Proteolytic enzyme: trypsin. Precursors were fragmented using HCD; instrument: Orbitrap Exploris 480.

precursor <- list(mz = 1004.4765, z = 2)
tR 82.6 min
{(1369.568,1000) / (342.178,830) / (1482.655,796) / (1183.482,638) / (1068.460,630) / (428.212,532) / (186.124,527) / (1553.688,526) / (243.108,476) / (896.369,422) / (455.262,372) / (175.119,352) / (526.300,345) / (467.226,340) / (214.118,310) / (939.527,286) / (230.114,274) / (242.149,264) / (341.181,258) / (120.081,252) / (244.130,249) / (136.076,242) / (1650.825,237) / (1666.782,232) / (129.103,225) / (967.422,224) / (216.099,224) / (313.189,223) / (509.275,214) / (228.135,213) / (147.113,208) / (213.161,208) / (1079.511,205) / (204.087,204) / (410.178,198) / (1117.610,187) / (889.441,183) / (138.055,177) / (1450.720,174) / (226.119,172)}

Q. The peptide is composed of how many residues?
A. The peptide has 17 residues.

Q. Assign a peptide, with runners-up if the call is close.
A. NVQLALWDTAGQEDYER, 0.99

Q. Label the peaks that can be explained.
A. imm. Y 136.076, y1 175.119, a2 186.124, b2 214.118, internal-VQ 228.135, internal-TAG 230.114, internal-QL 242.149, internal-QLA 313.189, b3 342.178, b4 455.262, y3 467.226, b5-NH3 509.275, b5 526.300, y7 896.369, y9 1068.460, y10 1183.482, y11 1369.568, y12 1482.655, y13 1553.688, y14 1666.782

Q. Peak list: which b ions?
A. b2, b3, b4 and b5.

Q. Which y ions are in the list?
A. y1, y3, y7, y9, y10, y11, y12, y13 and y14.

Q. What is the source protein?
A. Rho GTPase (RHO2, A0ABP0CPI1, Sporothrix eucalyptigena), residues 59 to 75; number of other genes with the same peptide: 1.

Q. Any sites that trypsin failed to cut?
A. No missed cleavages.